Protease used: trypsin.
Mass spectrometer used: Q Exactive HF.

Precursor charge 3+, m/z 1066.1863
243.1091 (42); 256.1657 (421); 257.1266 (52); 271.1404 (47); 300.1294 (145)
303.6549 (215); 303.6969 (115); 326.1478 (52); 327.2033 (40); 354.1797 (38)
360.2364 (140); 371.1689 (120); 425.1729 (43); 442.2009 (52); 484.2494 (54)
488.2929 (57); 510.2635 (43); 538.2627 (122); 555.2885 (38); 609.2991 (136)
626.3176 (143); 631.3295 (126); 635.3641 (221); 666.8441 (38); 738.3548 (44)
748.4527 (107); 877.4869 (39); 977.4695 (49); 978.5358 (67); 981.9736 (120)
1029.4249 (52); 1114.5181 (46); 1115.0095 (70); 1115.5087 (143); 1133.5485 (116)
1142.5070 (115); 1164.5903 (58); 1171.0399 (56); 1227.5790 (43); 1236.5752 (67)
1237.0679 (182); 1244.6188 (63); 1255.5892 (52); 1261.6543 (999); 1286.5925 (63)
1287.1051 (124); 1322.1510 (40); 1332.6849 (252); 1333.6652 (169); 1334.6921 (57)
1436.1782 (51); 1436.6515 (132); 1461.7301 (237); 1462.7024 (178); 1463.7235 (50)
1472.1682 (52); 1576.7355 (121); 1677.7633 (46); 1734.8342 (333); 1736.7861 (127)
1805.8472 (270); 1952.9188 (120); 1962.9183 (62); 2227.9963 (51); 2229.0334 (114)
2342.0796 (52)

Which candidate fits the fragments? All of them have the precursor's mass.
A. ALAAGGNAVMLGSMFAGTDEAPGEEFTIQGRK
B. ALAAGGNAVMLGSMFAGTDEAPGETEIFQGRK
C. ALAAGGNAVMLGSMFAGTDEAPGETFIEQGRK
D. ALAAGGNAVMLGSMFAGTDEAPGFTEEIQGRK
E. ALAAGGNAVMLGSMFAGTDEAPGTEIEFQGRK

Answer: B

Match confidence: 99%
Peak annotations:
- GNA internal, 243.11
- b3, 256.17
- AGGN internal, 300.13
- b4, 327.20
- y3, 360.24
- y4, 488.29
- b7-NH3, 538.26
- b7, 555.29
- b8-NH3, 609.30
- b8, 626.32
- y11 2+, 631.33
- y5, 635.36
- y12 2+, 666.84
- y6, 748.45
- y7, 877.49
- y8, 978.54
- y21 2+, 1114.52
- y10, 1164.59
- y22 2+, 1171.04
- b14-NH3, 1227.58
- y23 2+, 1236.58
- y23 2+ isotope, 1237.07
- b14, 1244.62
- y11, 1261.65
- y12, 1332.68
- y13, 1461.73
- b16, 1462.70
- y14, 1576.74
- y16, 1734.83
- y17, 1805.85
- y18, 1952.92
- y21, 2228.00